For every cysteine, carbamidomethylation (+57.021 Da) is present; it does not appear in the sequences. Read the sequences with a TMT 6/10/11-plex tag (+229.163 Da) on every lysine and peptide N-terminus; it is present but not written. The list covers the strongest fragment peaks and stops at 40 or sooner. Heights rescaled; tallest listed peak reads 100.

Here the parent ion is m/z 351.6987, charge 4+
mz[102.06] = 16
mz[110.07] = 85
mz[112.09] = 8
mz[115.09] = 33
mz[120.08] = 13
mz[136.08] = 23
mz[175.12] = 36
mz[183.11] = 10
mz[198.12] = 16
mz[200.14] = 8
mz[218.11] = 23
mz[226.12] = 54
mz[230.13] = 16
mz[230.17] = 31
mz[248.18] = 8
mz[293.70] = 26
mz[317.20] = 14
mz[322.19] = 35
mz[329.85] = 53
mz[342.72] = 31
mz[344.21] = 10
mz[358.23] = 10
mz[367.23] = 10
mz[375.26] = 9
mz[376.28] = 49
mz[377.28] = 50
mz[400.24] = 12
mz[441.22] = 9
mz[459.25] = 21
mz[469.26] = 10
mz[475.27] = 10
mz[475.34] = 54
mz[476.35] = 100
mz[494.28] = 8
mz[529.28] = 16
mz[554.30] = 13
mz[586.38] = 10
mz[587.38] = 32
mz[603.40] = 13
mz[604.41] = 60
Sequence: QQINHLHER
Posterior probability: 0.98
PTMs: only the fixed ones | Elemental formula: C57[13C]4H99N20[15N]O17 | Calculated monoisotopic mass: 1402.7632 Da | Mass error: +1.7 ppm | Bond coverage: 4 of 8 | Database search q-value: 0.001 | Order not fixed by the main ion series: Q2-H5, H7-E8
Fragment matches: H immonium (110.07) | y1 (175.12) | tag ion (230.17) | E immonium (102.06) | y4 (554.30) | b2-NH3 (469.26) | b1 (358.23) | y3 (441.22) | R-NH3 immonium (112.09)

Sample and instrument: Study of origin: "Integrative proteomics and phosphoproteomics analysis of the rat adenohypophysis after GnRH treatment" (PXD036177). This one is from Rattus norvegicus. Adenohypophysis lysed in 8 M urea, reduced, alkylated, trypsin digested, TMT labelled, high-pH reverse-phase fractionated, IMAC phosphopeptide enrichment; EASY-nLC 1200 nanoLC coupled to Q Exactive HF-X, DDA, MaxQuant. Enzyme used for proteolysis: trypsin. MS2 fragmentation method: HCD.